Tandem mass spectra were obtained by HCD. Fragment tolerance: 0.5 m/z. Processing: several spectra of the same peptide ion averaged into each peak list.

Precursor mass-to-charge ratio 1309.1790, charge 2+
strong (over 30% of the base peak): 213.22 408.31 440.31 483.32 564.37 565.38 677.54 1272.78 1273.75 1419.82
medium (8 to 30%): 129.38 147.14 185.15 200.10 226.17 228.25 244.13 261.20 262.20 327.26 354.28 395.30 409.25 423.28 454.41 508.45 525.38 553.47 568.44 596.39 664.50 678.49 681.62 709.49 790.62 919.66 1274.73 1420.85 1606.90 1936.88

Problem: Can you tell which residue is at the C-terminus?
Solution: That is lysine (K).

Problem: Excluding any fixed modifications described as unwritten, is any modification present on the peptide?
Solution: Negative.

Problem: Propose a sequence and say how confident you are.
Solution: {"VLINLQSEDGEFPQQEIIGVFNK": "99%"}

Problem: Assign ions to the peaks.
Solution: 147.14 y1, 185.15 a2, 213.22 b2, 244.13 y2-NH3, 261.20 y2, 408.31 y3, 409.25 y3 isotope, 423.28 b4-NH3, 440.31 b4, 525.38 a5, 553.47 b5, 564.37 y5, 565.38 y5 isotope, 664.50 b6-NH3, 677.54 y6, 678.49 y6 isotope, 681.62 b6, 790.62 y7, 919.66 y8, 1272.78 y11, 1273.75 y11 isotope, 1419.82 y12, 1420.85 y12 isotope, 1936.88 y17

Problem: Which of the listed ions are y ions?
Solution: y1, y2, y3, y5, y6, y7, y8, y11, y12 and y17.

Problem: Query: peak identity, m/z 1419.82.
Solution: Peak at m/z 1419.82, assigned y12: the last 12 residues (FPQQEIIGVFNK), charge 1+.

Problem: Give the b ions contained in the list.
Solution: b2, b4, b5 and b6.